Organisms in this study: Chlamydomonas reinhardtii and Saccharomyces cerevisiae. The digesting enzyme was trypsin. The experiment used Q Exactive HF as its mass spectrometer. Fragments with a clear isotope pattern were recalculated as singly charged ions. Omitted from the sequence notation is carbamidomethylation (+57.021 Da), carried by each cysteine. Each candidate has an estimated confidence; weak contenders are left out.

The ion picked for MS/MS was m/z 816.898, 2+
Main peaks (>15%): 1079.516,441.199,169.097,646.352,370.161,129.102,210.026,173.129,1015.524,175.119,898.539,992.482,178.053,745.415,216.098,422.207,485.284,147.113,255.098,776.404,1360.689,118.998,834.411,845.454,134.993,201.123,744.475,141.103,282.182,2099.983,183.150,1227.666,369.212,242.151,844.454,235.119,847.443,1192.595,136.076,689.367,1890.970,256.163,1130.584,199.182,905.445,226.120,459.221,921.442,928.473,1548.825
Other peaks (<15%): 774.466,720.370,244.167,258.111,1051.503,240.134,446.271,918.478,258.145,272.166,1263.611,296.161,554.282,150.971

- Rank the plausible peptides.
  (+42.01)-TEPALSSANNALM(+15.99)QK [firm]

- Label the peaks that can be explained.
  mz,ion
129.10,y1-H2O
147.11,y1
255.10,b2-H2O
258.15,y2-NH3
282.18,int PAL
369.21,int PALS
370.16,b3
422.21,y3
441.20,b4
554.28,b5
720.37,y6
834.41,y7
905.45,y8
992.48,y9
1079.52,y10
1192.60,y11
1360.69,y13

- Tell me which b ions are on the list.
  b3, b4 and b5.

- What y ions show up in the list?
  y1, y3, y6, y7, y8, y9, y10, y11 and y13.